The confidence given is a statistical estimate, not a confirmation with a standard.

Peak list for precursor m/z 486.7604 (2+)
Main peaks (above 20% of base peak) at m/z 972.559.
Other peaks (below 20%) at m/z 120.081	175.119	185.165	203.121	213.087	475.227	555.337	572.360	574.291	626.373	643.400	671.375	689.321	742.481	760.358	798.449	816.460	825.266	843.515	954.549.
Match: LVADVNADR 0.90
Mods: none; Error: +2.7 ppm; Backbone bonds with an ion: 5 of 8; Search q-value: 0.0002; Protein match: Gamma-interferon-inducible protein 16 (IFI16, Q16666); Residues: 649-657; Taxon: Homo sapiens; Measured neutral mass: 971.506 Da; Residues the ladder does not order: L1-V2, N6-D8
Ions assigned:
760.358  y7
185.165  a2
175.119  y1
689.321  y6
574.291  y5
475.227  y4

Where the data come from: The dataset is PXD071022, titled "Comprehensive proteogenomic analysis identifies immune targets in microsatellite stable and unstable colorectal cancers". Source species: Homo sapiens. The sample: material: primary tumor tissue (colon); clinical group: colorectal adenocarcinoma; extract: HLA class I peptides (W6/32 immunoprecipitation). No digest: the peptides were measured without adding a protease. The experiment used Orbitrap Ascend as its mass spectrometer.